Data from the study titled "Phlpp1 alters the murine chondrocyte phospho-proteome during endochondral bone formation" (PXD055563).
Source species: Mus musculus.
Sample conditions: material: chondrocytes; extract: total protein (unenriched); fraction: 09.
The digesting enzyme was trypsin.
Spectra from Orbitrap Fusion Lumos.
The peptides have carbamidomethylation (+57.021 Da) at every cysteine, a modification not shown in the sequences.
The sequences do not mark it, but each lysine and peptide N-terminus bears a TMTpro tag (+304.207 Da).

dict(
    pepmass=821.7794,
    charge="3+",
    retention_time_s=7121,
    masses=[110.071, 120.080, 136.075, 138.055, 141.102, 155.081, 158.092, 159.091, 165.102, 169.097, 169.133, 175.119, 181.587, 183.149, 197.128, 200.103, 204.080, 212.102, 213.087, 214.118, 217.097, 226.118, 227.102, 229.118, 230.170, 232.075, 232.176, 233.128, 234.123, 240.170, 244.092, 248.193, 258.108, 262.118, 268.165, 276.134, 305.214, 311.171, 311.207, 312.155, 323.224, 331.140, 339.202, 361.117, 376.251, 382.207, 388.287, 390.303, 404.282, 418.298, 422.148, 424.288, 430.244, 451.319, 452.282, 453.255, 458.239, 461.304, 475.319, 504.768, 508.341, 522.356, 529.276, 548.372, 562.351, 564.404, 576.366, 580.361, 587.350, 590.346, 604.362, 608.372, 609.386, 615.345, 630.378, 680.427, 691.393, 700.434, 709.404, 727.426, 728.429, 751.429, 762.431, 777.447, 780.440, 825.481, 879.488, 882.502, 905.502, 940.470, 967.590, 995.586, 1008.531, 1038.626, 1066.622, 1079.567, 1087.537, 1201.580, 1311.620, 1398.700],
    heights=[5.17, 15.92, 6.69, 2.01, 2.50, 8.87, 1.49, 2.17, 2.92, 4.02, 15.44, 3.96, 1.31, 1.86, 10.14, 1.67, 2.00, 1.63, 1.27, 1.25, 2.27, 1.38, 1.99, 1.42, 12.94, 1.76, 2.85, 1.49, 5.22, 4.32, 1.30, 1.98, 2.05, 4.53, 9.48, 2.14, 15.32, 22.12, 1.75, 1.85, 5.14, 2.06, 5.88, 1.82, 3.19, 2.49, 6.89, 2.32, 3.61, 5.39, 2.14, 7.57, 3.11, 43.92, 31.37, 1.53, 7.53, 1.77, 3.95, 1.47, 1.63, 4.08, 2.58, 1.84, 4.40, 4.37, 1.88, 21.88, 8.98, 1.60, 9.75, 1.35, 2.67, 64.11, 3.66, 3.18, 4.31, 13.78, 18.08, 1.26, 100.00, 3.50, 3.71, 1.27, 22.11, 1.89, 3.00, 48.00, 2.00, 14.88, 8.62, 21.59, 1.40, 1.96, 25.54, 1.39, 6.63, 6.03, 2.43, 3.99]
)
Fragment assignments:
451.319	y1
580.361	y2
709.404	y3
780.440	y4
940.470	y5
1087.537	y6
1201.580	y7
452.282	b1
615.345	b2
728.429	b3
825.481	b4
882.502	b5
995.586	b6
1066.622	b7
562.351	y2-H2O
691.393	y3-H2O
762.431	y4-H2O
382.207	y4-NH3++
424.288	a1
587.350	a2
700.434	a3
967.590	a6
1038.626	a7
141.102	int. AP-CO
155.081	int. PG
169.097	int. AP
169.133	int. PV-CO
197.128	int. PV
204.080	int. CA-CO
214.118	int. VN
232.075	int. CA
234.123	int. NF-CO
262.118	int. NF
268.165	int. LPG
311.171	int. PVN
339.202	int. PGLA
361.117	int. CAE
422.148	int. NFC
458.239	int. PVNF
120.080	imm(F)
136.075	imm(Y)
305.214	whole tag
Ranked matches: {"FYLPGLAPVNFCAEEK": "99%"}
Mass error: -0.1 ppm
Intensity explained: 79%
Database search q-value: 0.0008
Source protein: Transmembrane 9 superfamily member 2 (Tm9sf2, P58021)
Position in protein: 36-51
Taxon: Mus musculus
Neutral mass: 2462.316 Da
Termini: one end was not made by the enzyme